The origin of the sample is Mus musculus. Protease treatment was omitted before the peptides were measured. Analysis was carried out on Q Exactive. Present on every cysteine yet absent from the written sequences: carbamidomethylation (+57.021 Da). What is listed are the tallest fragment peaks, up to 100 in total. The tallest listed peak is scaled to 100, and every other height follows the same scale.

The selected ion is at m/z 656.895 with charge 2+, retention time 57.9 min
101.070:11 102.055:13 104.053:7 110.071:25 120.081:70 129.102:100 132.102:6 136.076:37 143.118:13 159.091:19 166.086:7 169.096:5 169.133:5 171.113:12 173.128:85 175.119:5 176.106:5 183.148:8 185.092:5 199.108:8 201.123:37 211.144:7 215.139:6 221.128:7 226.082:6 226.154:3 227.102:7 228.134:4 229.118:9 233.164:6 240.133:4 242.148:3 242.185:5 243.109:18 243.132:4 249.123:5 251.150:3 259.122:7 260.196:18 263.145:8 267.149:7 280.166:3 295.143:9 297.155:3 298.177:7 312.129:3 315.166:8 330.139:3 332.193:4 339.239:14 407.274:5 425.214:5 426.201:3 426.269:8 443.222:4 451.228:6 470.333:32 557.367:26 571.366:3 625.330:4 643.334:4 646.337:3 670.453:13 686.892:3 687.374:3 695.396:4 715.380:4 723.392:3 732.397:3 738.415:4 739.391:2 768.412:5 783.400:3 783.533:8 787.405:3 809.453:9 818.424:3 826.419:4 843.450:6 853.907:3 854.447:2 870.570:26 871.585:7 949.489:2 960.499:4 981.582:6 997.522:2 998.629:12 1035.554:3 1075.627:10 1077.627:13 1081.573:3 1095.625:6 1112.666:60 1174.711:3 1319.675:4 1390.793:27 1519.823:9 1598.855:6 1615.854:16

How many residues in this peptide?
Length: 12 residues.

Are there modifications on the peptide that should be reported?
Nope.

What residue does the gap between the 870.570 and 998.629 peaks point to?
Observed 128.059, residue mass 128.059, matched to glutamine (Q).

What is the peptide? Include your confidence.
TVNQSLLSPLKL [almost certain]

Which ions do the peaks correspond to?
y1 +L at 132.10, y2 +K at 260.20, y4 +PL at 470.33, y5 +S at 557.37, y6 +L at 670.45, y7 +L at 783.53, y8 +S at 870.57, y9 +Q at 998.63, y10 +N at 1112.67, b2 +TV at 201.12, b3 +N at 315.17, b4 +Q at 443.22, b6 +SL at 643.33, b8 +LS at 843.45, y2-H2O at 242.19, y9-NH3 at 981.58, y10-NH3 at 1095.63, b3-H2O at 297.16, b4-H2O at 425.21, b4-NH3 at 426.20, b6-H2O at 625.33, b7-H2O at 738.42, b7-NH3 at 739.39, b8-NH3 at 826.42, a2 at 173.13, int(LSP-H2O) at 280.17, int(LSP) at 298.18, int(NQS-H2O) at 312.13, int(NQS) at 330.14, int(PLK) at 339.24, int(SPLK) at 426.27, Q immonium at 101.07

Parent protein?
Keratin, type II cytoskeletal 8 (Krt8, P11679), residues 73 to 84.